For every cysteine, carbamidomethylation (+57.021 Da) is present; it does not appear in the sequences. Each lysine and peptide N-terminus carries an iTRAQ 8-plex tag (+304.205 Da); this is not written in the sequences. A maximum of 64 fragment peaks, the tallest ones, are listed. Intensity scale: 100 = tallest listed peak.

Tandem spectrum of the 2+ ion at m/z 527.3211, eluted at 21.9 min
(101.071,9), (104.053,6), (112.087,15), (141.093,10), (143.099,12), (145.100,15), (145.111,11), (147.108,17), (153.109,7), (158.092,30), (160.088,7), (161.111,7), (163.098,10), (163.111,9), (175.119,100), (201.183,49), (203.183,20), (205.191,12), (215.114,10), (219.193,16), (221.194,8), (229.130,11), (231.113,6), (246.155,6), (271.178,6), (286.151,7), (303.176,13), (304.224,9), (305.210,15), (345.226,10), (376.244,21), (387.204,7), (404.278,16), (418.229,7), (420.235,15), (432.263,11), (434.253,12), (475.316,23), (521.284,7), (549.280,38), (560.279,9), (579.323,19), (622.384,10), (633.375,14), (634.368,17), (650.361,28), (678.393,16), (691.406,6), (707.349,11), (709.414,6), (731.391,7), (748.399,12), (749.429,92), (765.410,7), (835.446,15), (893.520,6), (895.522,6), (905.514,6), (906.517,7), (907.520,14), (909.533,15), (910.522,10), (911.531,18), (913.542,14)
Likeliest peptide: AVFTVGR
Confidence: probable, 95%
Chemical formula: C41[13C]7H80N13[15N]O12
Calculated monoisotopic mass: 1052.6285 Da
Error: -0.8 ppm
Share of listed intensity explained: 27%
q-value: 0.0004
Taxon: Microcystis aeruginosa
Neutral mass: 1052.628 Da
Stretches of unproven order: T4-G6
Annotation: 175.119 y1; 158.092 y1-NH3; 475.316 b2; 376.244 b1; 579.323 y5; 678.393 y6; 112.087 imm. R-NH3; 305.210 tag ion; 432.263 y4; 215.114 y2-NH3; 622.384 b3

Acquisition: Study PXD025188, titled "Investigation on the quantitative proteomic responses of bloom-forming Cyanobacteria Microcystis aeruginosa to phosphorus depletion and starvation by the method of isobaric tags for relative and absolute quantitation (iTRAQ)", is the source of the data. The sample derives from Microcystis aeruginosa. Conditions of this sample: strain: FACHB-905; material: cells; medium: BG-11 with varied phosphorus; time: 7 days; mixed conditions: phosphorus 5.4 mg/L (2 replicates), 0.054 mg/L (3 replicates), 0 mg/L (3 replicates); fraction: SCX fraction 5. Digestion of the proteins employed trypsin. How were the spectra acquired? On Q Exactive HF, using HCD.